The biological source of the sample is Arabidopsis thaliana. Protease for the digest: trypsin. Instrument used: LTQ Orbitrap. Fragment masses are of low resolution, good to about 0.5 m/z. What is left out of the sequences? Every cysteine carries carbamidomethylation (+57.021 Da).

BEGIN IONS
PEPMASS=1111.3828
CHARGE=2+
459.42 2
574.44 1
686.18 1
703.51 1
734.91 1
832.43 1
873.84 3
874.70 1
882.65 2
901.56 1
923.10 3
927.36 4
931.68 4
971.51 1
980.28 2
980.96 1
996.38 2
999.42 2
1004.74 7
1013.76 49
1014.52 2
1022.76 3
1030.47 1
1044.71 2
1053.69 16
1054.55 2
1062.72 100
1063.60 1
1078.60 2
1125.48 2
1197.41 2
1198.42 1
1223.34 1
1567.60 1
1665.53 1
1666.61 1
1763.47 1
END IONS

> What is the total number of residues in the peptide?
17 amino acid residues.

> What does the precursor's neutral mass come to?
With 1.00728 as the proton mass, (m/z − 1.00728) × 2 = 2220.751 Da.

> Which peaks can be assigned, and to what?
- 459.42: y4
- 574.44: y5
- 703.51: y6
- 832.43: y7
- 882.65: b13(2+)
- 901.56: y8-98
- 923.10: y14(2+)
- 927.36: b7
- 931.68: y15-98(2+)
- 996.38: b8-98
- 999.42: y8
- 1030.47: y9-98
- 1062.72: parent-98(2+)
- 1125.48: b9-98
- 1197.41: y10-98
- 1198.42: y10-98+i
- 1665.53: b13-98
- 1666.61: b13-98+i

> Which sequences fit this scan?
FDDYDRDS(+79.97)ES(+79.97)EEDNLGR
Reliability: 98%

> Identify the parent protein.
Regulator of Vps4 activity in the MVB pathway protein (ISTL4, F4JNM2), residues 606 to 622 (shared; other genes: 3).